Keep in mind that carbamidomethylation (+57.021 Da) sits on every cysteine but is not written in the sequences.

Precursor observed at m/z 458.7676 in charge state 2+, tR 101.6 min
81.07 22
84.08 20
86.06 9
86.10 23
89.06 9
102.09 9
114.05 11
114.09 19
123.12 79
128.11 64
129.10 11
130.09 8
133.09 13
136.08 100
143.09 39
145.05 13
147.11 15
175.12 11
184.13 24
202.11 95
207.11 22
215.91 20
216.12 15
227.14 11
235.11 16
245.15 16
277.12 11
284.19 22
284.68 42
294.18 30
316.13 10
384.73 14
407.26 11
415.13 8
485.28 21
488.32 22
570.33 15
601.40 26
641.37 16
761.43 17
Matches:
* [+42.0106]-ICLLSLR, more likely than not, 75%
Observed mass: 915.521 Da
Marked peaks: 175.12 is y1 | 488.32 is y4 | 601.40 is y5 | 761.43 is y6 | 316.13 is b2 | 128.11 is a1 | 86.10 is imm L/I

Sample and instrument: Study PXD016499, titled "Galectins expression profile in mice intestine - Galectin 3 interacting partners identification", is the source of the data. The sample was sourced from Mus musculus. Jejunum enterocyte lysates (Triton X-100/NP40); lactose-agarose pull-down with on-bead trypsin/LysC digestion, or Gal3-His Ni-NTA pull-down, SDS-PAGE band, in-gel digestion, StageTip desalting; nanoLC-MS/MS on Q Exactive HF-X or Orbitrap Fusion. Experimental condition: strain: C57BL/6; material: jejunum enterocytes. Digested with trypsin. Fragmentation = HCD.